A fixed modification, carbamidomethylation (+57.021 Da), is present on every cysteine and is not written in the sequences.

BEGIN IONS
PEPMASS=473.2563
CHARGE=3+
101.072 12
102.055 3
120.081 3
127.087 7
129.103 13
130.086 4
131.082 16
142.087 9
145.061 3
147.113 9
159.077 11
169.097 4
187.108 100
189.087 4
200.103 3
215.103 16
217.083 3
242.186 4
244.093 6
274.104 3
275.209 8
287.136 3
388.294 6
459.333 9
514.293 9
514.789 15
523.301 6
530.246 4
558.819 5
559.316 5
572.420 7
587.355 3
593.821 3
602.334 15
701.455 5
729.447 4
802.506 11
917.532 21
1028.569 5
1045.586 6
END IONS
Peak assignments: [(147.113, "y_1"), (275.209, "y_2"), (388.294, "y_3"), (459.333, "y_4"), (572.420, "y_5"), (701.455, "y_6"), (802.506, "y_7"), (917.532, "y_8"), (1045.586, "y_9"), (523.301, "y_9²⁺"), (558.819, "y_10²⁺"), (602.334, "y_11²⁺"), (215.103, "b_2"), (129.103, "y_1-H2O"), (130.086, "y_1-NH3"), (1028.569, "y_9-NH3"), (514.293, "y_9-H2O²⁺"), (514.789, "y_9-NH3²⁺"), (593.821, "y_11-NH3²⁺"), (187.108, "a_2"), (131.082, "internal-SA-CO"), (159.077, "internal-SA"), (189.087, "internal-DT-CO"), (200.103, "internal-AQ"), (217.083, "internal-DT"), (242.186, "internal-LK"), (244.093, "internal-QD"), (287.136, "internal-SAQ"), (101.072, "Imm-Q"), (102.055, "Imm-E"), (559.316, "y_10²⁺ M+1")]
Ranked matches:
1. DVSAQDTELALKK - confident, 99%
Modifications: none
Elemental formula: C60H104N16O23
Precursor error: +0.7 ppm
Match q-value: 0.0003
Source protein: L-threonine aldolase (Tha1, Q6XPS7)
Residues: 378-390
Observed mass: 1416.747 Da
Order not fixed by the main ion series: D1-V2

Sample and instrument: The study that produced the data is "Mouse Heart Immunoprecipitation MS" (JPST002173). The specimen is from Mus musculus. Cleavage enzyme: trypsin. The data come from Q Exactive.